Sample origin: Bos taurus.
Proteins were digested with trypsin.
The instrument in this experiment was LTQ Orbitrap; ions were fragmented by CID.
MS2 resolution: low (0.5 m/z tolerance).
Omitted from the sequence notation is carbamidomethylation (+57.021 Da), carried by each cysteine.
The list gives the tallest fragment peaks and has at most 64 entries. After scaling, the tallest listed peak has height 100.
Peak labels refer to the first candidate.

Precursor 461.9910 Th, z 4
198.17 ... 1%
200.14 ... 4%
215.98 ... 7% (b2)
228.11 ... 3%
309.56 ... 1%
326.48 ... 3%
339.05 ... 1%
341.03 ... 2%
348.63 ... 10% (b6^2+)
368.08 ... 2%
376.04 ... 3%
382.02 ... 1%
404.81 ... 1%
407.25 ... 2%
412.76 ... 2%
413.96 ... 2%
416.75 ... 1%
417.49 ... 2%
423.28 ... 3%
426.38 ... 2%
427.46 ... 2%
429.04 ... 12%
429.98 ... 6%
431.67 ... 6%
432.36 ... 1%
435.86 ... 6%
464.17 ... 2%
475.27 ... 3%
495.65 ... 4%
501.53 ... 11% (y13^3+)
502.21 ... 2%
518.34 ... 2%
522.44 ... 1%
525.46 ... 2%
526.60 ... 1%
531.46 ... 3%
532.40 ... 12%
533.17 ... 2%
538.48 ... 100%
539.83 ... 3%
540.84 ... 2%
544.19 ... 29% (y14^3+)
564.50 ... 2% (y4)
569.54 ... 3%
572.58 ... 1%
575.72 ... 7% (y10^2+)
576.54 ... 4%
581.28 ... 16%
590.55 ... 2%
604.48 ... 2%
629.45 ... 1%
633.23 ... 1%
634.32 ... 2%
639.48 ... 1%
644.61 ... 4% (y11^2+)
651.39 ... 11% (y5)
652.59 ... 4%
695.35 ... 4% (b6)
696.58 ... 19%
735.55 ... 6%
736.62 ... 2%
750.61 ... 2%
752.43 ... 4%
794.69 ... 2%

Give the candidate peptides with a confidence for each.
SQQITHANNTVSNFKR
Estimated confidence: very strong
Other contenders: nothing close